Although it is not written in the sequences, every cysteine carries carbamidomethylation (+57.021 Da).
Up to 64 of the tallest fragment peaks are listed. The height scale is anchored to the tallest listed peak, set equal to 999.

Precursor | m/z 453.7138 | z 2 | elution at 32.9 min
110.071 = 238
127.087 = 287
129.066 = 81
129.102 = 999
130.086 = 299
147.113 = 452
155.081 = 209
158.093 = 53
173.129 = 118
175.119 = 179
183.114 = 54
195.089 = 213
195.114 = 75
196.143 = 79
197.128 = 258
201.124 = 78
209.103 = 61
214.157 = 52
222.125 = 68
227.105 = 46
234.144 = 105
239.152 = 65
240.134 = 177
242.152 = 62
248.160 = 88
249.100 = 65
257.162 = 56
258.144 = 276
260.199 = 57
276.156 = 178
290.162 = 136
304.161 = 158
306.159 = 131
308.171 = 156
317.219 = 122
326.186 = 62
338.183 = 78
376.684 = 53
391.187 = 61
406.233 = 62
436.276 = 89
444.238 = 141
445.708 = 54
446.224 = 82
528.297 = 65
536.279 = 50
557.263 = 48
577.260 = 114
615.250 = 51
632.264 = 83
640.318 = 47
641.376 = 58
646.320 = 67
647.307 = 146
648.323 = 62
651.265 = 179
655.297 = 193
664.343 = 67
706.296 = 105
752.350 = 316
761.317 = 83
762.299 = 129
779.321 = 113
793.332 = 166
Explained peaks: 158.093 = y1-NH3, 173.129 = a2, 175.119 = y1, 183.114 = b2-H2O, 201.124 = b2, 304.161 = y2, 577.260 = y5, 706.296 = y6, 793.332 = y7
ID: LSEASDER 90%
Molecular formula: C35H59N11O17 | Matched intensity: 12% | Source protein: Protein FAM91A1 (Fam91a1, Q3UVG3) | Taxon: Mus musculus | Stretches of unproven order: A4-D6

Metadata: Biological source: Mus musculus. Peptides were generated by digestion with trypsin. Peptides were fragmented with HCD and the spectra were recorded on Orbitrap Exploris 480.